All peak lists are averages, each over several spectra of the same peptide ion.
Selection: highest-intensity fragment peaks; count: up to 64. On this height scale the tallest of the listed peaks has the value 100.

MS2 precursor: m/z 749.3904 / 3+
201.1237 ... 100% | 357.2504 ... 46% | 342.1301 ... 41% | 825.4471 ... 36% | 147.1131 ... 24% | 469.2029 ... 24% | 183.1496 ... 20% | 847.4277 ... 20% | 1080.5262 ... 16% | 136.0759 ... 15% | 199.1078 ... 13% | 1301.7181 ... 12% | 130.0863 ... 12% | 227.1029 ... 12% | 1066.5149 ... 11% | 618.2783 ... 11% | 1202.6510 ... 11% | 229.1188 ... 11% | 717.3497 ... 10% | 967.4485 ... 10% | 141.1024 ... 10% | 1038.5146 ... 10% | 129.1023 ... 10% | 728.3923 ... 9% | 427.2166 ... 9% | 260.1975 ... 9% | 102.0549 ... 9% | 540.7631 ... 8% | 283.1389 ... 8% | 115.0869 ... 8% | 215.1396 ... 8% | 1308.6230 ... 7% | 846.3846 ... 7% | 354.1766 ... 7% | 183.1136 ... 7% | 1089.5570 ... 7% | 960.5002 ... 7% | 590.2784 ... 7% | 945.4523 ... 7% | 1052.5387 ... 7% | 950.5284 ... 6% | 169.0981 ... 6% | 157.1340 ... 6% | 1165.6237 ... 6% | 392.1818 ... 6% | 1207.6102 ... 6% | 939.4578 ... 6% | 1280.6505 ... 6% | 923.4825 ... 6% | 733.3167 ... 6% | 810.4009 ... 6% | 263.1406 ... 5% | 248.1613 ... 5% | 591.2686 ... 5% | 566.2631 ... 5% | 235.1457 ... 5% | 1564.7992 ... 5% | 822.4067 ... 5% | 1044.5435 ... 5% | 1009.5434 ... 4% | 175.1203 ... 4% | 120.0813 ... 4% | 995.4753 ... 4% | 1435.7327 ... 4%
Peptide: DLPEDIYVVIEIPANADPIK plus a sodium ion in place of a proton (+21.982 Da), site not determined
ID confidence: 99%
From protein: Inorganic pyrophosphatase (ppa, P0A7A9)
Protein's organism: Escherichia coli
Fragment matches: 102.0549 (E immonium) | 129.1023 (y1-H2O) | 130.0863 (y1-NH3) | 136.0759 (Y immonium) | 147.1131 (y1) | 201.1237 (a2) | 229.1188 (b2) | 260.1975 (y2) | 283.1389 (int. PAN) | 342.1301 (int. PED) | 354.1766 (int. PANA) | 357.2504 (y3) | 392.1818 (int. DIY) | 618.2783 (int. PEDIY) | 717.3497 (int. PEDIYV) | 846.3846 (b7) | 847.4277 (y8) | 945.4523 (b8) | 960.5002 (y9) | 1009.5434 (y18++) | 1044.5435 (b9) | 1089.5570 (y10) | 1202.6510 (y11) | 1301.7181 (y12)

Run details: Sample: Escherichia coli. Spectra were acquired by HCD fragmentation.